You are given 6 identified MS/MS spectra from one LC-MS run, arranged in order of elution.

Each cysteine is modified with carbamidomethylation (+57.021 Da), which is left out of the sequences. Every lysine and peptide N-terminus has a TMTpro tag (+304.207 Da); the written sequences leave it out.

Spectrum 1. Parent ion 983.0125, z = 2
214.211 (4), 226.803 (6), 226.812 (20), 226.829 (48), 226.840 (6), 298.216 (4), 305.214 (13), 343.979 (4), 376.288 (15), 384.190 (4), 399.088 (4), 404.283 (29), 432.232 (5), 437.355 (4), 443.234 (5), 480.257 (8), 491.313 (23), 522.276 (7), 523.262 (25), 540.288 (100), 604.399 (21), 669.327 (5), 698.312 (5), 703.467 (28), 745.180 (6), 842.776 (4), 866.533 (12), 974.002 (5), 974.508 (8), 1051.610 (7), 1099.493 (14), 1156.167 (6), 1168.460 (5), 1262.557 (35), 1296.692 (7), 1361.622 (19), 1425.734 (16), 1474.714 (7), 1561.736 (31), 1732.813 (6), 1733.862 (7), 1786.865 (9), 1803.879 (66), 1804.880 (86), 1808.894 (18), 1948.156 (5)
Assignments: y4 at 443.234; y5 at 540.288; y6 at 669.327; y10 at 1099.493; y11 at 1262.557; y12 at 1361.622; y13 at 1474.714; y14 at 1561.736; b1 at 404.283; b2 at 491.313; b3 at 604.399; b4 at 703.467; b5 at 866.533; b7 at 1051.610; b9 at 1296.692; b10 at 1425.734; y5-NH3 at 523.262; a1 at 376.288; precursor-H2O^2 at 974.002; precursor-NH3^2 at 974.508; cleaved tag at 305.214
First choice: VSLVYGQMNEPPGNR, almost certain

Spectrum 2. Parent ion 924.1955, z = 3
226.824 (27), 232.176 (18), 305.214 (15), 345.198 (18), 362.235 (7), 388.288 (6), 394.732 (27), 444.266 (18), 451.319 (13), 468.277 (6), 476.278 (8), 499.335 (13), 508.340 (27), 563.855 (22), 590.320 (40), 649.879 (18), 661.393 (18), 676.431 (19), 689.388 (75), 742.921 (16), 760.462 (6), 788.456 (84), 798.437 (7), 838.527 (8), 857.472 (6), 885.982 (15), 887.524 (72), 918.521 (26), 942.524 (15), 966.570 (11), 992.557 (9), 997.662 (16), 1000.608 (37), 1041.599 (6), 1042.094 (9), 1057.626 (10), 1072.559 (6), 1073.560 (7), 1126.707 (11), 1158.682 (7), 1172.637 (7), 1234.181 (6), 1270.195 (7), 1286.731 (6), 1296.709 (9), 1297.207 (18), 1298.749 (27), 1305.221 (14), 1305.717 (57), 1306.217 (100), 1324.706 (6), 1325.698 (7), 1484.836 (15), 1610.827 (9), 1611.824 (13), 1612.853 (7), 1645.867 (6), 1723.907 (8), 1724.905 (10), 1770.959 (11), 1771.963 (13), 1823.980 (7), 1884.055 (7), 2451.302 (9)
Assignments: y1 at 451.319; y2 at 508.340; y4 at 997.662; y4^2 at 499.335; y5 at 1126.707; y5^2 at 563.855; y7 at 1298.749; y7^2 at 649.879; y8 at 1484.836; y8^2 at 742.921; y10^2 at 857.472; y11 at 1770.959; y11^2 at 885.982; y12 at 1884.055; y12^2 at 942.524; y14^2 at 1041.599; b1 at 362.235; b2 at 476.278; b3 at 590.320; b4 at 689.388; b5 at 788.456; b6 at 887.524; b7 at 1000.608; b8 at 1057.626; b9 at 1158.682; b10 at 1286.731; y9-NH3^2 at 798.437; a4 at 661.393; a5 at 760.462; precursor-NH3^3 at 918.521; cleaved tag at 305.214; y14^2 isotope at 1042.094; y11 isotope at 1771.963
First choice: GNNVVVLGTQWGDEGKGK, almost certain

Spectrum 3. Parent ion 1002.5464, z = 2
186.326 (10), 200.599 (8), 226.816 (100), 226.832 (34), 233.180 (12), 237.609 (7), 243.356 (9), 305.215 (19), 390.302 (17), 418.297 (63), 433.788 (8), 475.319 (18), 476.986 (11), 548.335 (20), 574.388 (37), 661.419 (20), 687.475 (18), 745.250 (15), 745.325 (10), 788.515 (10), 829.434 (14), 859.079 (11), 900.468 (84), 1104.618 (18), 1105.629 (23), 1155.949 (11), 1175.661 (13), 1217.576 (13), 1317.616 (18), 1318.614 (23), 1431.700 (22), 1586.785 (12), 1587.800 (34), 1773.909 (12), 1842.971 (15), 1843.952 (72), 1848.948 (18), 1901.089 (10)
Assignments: y8 at 829.434; y9 at 900.468; y14 at 1317.616; y17 at 1586.785; b1 at 418.297; b2 at 475.319; b3 at 574.388; b4 at 687.475; b5 at 788.515; b9 at 1104.618; b10 at 1175.661; a1 at 390.302; cleaved tag at 305.215; b9 isotope at 1105.629; y14 isotope at 1318.614
First choice: IGVLTSGGDAPGMNAAIR, highly likely

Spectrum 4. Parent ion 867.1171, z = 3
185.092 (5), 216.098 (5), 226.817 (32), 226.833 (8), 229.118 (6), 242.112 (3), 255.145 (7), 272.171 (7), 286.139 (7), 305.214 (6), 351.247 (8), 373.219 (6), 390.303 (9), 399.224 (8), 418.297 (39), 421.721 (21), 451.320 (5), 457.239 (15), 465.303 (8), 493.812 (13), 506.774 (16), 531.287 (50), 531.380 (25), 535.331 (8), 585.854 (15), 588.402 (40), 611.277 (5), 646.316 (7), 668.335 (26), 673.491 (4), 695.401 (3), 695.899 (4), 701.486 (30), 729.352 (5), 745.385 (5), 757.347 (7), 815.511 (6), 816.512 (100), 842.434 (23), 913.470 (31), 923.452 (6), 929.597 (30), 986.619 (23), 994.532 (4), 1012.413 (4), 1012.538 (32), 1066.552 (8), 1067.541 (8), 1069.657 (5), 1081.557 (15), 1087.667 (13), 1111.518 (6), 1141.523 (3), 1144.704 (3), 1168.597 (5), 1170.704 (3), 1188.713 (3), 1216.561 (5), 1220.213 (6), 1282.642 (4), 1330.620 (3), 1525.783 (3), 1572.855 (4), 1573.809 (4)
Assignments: b1 at 418.297; b2 at 531.380; b3 at 588.402; b4 at 701.486; b5 at 816.512; b6 at 929.597; b7 at 986.619; b8 at 1087.667; b9 at 1188.713; b8-H2O at 1069.657; b9-H2O at 1170.704; a1 at 390.303; a4 at 673.491; GID internal at 286.139; IGID internal at 399.224; cleaved tag at 305.214
First choice: IIGIDLGTTNSCVAIM(ox)DGTTAR, highly likely

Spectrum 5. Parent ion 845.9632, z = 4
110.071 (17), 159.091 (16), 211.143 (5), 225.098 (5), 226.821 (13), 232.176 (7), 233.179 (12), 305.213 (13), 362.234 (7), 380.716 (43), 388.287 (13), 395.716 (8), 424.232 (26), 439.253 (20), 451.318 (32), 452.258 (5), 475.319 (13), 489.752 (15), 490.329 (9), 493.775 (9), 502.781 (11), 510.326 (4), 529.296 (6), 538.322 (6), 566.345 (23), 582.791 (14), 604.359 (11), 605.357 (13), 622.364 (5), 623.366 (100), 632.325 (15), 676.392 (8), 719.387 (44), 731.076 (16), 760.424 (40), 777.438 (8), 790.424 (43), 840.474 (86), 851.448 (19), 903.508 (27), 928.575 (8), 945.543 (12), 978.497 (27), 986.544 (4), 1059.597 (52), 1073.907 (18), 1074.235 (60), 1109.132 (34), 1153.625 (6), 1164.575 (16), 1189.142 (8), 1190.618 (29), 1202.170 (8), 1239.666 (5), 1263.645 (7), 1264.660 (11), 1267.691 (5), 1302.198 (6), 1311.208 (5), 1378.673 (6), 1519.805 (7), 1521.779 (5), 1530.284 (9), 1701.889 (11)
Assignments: y1 at 451.318; y2 at 566.345; y3 at 623.366; y4 at 760.424; y4^2 at 380.716; y5^2 at 424.232; y6 at 978.497; y6^2 at 489.752; y7 at 1164.575; y7^2 at 582.791; y8 at 1263.645; y8^2 at 632.325; y9 at 1378.673; y12 at 1701.889; y12^2 at 851.448; y14^3 at 731.076; y15^2 at 1153.625; y16^2 at 1189.142; y17^2 at 1239.666; b1 at 362.234; b2 at 475.319; b3 at 604.359; b4 at 719.387; b5 at 790.424; b6 at 903.508; b9 at 1190.618; b11^2 at 840.474; b13^2 at 945.543; b15^2 at 1059.597; b16^2 at 1109.132; b17^2 at 1202.170; b18^2 at 1267.691; b19^2 at 1311.208; y3-H2O at 605.357; b7-H2O at 986.544; b19-H2O^2 at 1302.198; PL internal at 211.143; SH internal at 225.098; PLLD internal at 439.253; GK internal at 490.329; PLLDV internal at 538.322; ADGK internal at 676.392; immonium H at 110.071; immonium W at 159.091; cleaved tag at 305.213
First choice: GIEDALTADGKPLLDVWMSHGDK, almost certain

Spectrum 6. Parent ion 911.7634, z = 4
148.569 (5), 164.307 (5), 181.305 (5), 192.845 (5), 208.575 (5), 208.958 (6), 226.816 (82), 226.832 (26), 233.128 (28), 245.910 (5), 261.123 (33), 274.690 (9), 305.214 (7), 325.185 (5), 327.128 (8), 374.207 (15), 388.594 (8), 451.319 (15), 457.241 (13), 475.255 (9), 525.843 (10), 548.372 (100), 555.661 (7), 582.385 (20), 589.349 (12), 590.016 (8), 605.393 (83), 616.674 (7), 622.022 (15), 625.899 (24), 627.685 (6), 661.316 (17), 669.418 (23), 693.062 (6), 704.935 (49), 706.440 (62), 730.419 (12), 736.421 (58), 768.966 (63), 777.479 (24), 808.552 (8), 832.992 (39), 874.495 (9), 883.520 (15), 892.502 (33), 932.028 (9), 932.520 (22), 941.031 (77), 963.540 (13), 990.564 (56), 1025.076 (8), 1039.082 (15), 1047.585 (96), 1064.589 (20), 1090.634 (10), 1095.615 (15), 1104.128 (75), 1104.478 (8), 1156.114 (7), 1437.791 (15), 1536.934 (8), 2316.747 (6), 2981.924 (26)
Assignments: y1 at 451.319; y2 at 548.372; y2^2 at 274.690; y3 at 605.393; y4 at 706.440; y5 at 777.479; y6 at 892.502; y7 at 963.540; y8 at 1064.589; y11 at 1437.791; b2 at 808.552; b4^2 at 525.843; b5^2 at 582.385; b6^2 at 625.899; b7^2 at 669.418; b8^2 at 704.935; b9 at 1536.934; b9^2 at 768.966; b10^2 at 832.992; b11^2 at 883.520; b12^2 at 941.031; b13^2 at 990.564; b14^2 at 1047.585; b15^2 at 1104.128; y6-H2O at 874.495; b12-H2O^2 at 932.028; b12-NH3^2 at 932.520; b14-NH3^2 at 1039.082; b15-NH3^2 at 1095.615; PY-CO internal at 233.128; PY internal at 261.123; NLP internal at 325.185; LPY internal at 374.207; PYIT internal at 475.255; PYITAD internal at 661.316; cleaved tag at 305.214
First choice: AKIELSSAQQTDVNLPYITADATGPK, almost certain

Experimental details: The proteins had been digested by trypsin. Note that the instrument was Orbitrap Fusion Lumos.